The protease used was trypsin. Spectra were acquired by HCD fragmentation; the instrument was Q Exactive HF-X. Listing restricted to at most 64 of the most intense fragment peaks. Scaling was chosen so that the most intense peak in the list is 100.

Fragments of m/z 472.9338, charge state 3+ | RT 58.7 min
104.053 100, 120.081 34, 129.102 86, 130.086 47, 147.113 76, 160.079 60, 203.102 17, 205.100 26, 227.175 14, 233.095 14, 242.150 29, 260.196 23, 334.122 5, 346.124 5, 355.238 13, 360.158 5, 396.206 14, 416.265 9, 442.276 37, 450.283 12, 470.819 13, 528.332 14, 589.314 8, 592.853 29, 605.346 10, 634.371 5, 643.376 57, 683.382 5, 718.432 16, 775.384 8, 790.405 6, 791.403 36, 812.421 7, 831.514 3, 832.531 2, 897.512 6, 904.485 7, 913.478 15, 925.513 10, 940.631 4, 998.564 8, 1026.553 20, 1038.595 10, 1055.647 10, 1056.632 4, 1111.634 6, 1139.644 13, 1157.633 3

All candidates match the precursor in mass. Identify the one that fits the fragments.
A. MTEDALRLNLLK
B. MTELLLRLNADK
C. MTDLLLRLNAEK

Best fit: A
Series b and y, matched ions: 9 for A, 6 for B and 4 for C.

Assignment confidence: near certain
Ions assigned:
- 104.053: imm(M)
- 129.102: y(1)-H2O
- 130.086: y(1)-NH3
- 147.113: y(1)
- 205.100: a(2)
- 227.175: int(LL)
- 233.095: b(2)
- 260.196: y(2)
- 346.124: int(TED)
- 470.819: y(8)++
- 528.332: y(9)++
- 592.853: y(10)++
- 634.371: y(11)-H2O++
- 643.376: y(11)++
- 940.631: y(8)
- 1055.647: y(9)